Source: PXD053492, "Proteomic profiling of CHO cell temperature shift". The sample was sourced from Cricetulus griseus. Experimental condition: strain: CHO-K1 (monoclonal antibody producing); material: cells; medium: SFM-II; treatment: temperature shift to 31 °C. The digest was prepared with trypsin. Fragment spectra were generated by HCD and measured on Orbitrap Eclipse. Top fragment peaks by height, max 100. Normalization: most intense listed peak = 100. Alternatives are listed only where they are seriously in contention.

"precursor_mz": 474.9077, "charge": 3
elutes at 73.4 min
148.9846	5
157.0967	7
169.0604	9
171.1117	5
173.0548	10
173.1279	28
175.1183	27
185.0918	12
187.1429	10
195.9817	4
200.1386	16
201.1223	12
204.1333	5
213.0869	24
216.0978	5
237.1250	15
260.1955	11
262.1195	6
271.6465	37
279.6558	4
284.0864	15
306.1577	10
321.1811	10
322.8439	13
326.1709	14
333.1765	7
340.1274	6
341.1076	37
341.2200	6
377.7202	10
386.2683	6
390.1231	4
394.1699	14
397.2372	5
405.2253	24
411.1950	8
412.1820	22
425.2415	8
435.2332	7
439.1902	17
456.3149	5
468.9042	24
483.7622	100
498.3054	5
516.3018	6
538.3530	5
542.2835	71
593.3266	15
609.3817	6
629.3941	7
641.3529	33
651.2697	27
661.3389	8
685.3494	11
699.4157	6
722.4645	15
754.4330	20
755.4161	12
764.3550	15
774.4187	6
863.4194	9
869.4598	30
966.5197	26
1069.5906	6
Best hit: QGDGVPDLVHVMR
Certainty: 0.99
Modified residues: none
Elemental formula: C60H99N19O19S
Calculated monoisotopic mass: 1421.7085 Da
Mass error: -5.1 ppm
Measured neutral mass: 1421.701 Da
Order taken from the database: Q1-V5
Ions assigned: 175.1183 = y1; 306.1577 = y2; 405.2253 = y3; 542.2835 = y4; 271.6465 = y4²⁺; 641.3529 = y5; 321.1811 = y5²⁺; 754.4330 = y6; 377.7202 = y6²⁺; 869.4598 = y7; 435.2332 = y7²⁺; 966.5197 = y8; 483.7622 = y8²⁺; 169.0604 = b2-NH3; 284.0864 = b3-NH3; 340.1274 = b4-H2O; 341.1076 = b4-NH3; 439.1902 = b5-H2O; 651.2697 = b7-H2O; 764.3550 = b8-H2O; 863.4194 = b9-H2O; 468.9042 = p-H2O³⁺; 157.0967 = int GV; 173.0548 = int GD; 185.0918 = int PD-CO; 213.0869 = int PD; 326.1709 = int PDL